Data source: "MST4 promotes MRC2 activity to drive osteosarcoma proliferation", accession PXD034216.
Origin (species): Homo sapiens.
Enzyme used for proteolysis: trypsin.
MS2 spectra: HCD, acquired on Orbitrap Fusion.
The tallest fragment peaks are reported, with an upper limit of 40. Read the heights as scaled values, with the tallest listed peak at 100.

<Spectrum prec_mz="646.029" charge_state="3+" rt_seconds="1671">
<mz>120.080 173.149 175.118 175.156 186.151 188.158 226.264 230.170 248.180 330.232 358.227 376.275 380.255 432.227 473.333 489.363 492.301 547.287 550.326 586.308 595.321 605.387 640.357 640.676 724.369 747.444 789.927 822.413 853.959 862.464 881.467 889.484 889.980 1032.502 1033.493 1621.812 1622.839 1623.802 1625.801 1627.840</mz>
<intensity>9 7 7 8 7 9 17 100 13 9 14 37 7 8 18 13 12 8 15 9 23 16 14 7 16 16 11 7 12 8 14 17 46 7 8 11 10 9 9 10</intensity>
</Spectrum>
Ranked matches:
1. [TMT6plex]-QNNMK[TMT6plex]DEEIK[TMT6plex], confident
Formula: C74[13C]12H145N18[15N]3O26S | Calculated mass: 1935.0704 Da | Bonds covered: 6 of 9 | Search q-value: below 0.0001 | Protein match: Isoform 3 of Kinesin-like protein KIF1B (KIF1B, O60333-3) | Residues: 836-845 | Protein's organism: Homo sapiens | Precursor neutral mass: 1935.065 Da | Order not shown by the fragments: M4-K5
Annotated peaks: {"tag ion": 230.17, "a1": 330.23, "b1": 358.23, "y1": 376.28, "y2": 489.36, "b3": 586.31, "b6 2+": 595.32, "prec-NH3 3+": 640.36, "b8 2+": 724.37, "y4": 747.44, "y9 2+": 789.93, "y5": 862.46}